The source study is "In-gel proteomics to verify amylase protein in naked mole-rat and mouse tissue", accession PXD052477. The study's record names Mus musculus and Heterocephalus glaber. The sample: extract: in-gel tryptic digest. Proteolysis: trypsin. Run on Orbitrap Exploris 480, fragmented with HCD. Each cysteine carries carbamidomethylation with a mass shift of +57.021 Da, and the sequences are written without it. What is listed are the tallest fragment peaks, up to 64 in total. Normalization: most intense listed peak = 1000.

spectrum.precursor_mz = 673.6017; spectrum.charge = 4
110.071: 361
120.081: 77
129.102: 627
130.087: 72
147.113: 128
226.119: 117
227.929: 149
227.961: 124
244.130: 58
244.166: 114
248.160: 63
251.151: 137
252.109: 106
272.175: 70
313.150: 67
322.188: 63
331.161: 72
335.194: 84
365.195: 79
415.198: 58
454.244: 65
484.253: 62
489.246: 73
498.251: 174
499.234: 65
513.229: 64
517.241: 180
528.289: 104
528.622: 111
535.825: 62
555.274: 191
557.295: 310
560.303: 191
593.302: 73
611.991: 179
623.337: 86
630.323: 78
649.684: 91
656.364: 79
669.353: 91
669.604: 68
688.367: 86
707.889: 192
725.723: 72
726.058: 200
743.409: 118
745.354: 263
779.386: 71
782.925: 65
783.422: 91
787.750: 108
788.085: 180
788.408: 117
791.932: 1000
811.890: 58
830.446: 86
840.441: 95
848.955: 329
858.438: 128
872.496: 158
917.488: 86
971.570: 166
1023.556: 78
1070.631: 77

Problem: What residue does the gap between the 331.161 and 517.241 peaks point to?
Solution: The observed gap, 186.080, agrees with the residue mass of tryptophan (W), 186.079.

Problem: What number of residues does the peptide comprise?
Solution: 24 residues in total.

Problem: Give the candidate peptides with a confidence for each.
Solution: SDKWIDIHNPATNEVVGRVPQSTK (prob. 99%)

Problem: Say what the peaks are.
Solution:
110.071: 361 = imm H
120.081: 77 = ?
129.102: 627 = y1-H2O
130.087: 72 = y1-NH3
147.113: 128 = y1
226.119: 117 = internal PQ
227.929: 149 = ?
227.961: 124 = ?
244.130: 58 = internal DK
244.166: 114 = ?
248.160: 63 = y2
251.151: 137 = internal IH
252.109: 106 = internal HN
272.175: 70 = ?
313.150: 67 = b3-H2O
322.188: 63 = ?
331.161: 72 = b3
335.194: 84 = y3
365.195: 79 = internal IHN
415.198: 58 = internal WID
454.244: 65 = ?
484.253: 62 = ?
489.246: 73 = b8-H2O^2+
498.251: 174 = b8^2+
499.234: 65 = b4-H2O
513.229: 64 = internal PATNE
517.241: 180 = b4
528.289: 104 = y15^3+
528.622: 111 = y15^3+ M+1
535.825: 62 = y10^2+
555.274: 191 = b9^2+
557.295: 310 = ?
560.303: 191 = y5
593.302: 73 = ?
611.991: 179 = y17^3+
623.337: 86 = ?
630.323: 78 = b5
649.684: 91 = y18^3+
656.364: 79 = ?
669.353: 91 = precursor-NH3^4+
669.604: 68 = precursor-NH3^4+ M+1
688.367: 86 = ?
707.889: 192 = y13^2+
725.723: 72 = y20^3+
726.058: 200 = ?
743.409: 118 = y14^2+
745.354: 263 = b6
779.386: 71 = ?
782.925: 65 = y15-H2O^2+
783.422: 91 = y15-NH3^2+
787.750: 108 = y21^3+
788.085: 180 = y21^3+ M+1
788.408: 117 = ?
791.932: 1000 = y15^2+
811.890: 58 = ?
830.446: 86 = y22^3+
840.441: 95 = ?
848.955: 329 = y16^2+
858.438: 128 = b7
872.496: 158 = y8
917.488: 86 = y17^2+
971.570: 166 = y9
1023.556: 78 = ?
1070.631: 77 = y10

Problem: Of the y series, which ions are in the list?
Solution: y1, y2, y3, y5, y8, y9, y10, y13, y14, y15, y16, y17, y18, y20, y21 and y22.

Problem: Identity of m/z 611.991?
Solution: m/z 611.991 is identified as y17^3+, representing the last 17 residues (HNPATNEVVGRVPQSTK), charge 3+.